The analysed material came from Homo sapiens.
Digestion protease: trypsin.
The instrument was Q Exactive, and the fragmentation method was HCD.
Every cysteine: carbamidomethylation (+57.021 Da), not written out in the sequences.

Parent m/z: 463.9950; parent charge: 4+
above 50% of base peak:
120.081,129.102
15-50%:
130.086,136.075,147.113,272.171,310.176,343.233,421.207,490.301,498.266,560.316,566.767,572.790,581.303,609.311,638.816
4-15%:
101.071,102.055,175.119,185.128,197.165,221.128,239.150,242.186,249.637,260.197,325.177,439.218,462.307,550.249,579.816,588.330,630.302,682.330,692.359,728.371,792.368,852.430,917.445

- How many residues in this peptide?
  15 residues in total.

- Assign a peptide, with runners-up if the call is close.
  KITFSDVRPNQQEYK
Estimated confidence: 0.99

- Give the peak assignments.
  y_1-H2O (129.10), immonium F (120.08), y_1 (147.11), y_2 (310.18), immonium Y (136.08), y_1-NH3 (130.09), y_9++ (581.30), b_3 (343.23), y_3-H2O (421.21), y_10++ (638.82), b_4 (490.30), y_9-NH3++ (572.79), immonium Q (101.07), y_4-NH3 (550.25), y_11++ (682.33), b_2 (242.19), b_6 (692.36), y_10-NH3++ (630.30), immonium E (102.06), y_3 (439.22), a_4 (462.31), b_10++ (579.82)

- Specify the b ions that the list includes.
  b2, b3, b4, b6 and b10.